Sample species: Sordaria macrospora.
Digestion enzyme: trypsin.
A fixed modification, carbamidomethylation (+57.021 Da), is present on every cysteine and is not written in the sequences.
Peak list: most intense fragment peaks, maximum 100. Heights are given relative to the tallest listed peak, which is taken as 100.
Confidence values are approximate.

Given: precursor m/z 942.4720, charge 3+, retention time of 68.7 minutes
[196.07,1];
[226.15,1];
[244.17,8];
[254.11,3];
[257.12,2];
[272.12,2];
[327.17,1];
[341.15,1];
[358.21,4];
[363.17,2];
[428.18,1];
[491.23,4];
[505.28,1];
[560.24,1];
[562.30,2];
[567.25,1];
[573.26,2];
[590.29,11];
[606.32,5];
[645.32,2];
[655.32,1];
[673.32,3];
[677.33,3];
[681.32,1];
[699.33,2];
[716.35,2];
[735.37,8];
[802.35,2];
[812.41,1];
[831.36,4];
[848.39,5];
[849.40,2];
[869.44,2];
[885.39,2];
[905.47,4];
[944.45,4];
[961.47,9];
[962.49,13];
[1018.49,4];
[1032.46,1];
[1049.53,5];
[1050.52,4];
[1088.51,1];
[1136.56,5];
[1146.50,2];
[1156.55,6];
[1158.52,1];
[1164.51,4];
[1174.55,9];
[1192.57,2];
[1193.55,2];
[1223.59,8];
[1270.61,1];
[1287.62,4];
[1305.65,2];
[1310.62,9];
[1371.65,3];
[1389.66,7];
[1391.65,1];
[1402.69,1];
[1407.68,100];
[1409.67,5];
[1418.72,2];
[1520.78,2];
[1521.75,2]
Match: YAQQVSGNIGSSLIPSSSSGGIETFNPK - 99%
PTMs: none | Formula: C122H193N33O44 | Theoretical neutral mass: 2824.3879 Da | Precursor error: +2.2 ppm | Matched intensity: 82% | Source protein: SHSP domain-containing protein (SMACR_09240, A0A8S8ZPG0) | Protein positions: 34-61 | Species: Sordaria macrospora
Assignments: 226.15 y2-H2O | 244.17 y2 | 254.11 int. PSS-H2O | 257.12 int. QQ | 272.12 int. PSS | 358.21 y3 | 363.17 b3 | 491.23 b4 | 505.28 y4 | 562.30 a5 | 573.26 b5-NH3 | 590.29 b5 | 606.32 y5 | 677.33 b6 | 716.35 b7-H2O | 735.37 y6 | 831.36 b8-NH3 | 848.39 b8 | 905.47 y8 | 944.45 b9-NH3 | 961.47 b9 | 962.49 y9 | 1018.49 b10 | 1049.53 y10 | 1088.51 b11-NH3 | 1136.56 y11 | 1174.55 b12-H2O | 1192.57 b12 | 1223.59 y12 | 1287.62 b13-H2O | 1305.65 b13 | 1310.62 y13 | 1389.66 y14-H2O | 1407.68 y14 | 1418.72 b14 | 1520.78 y15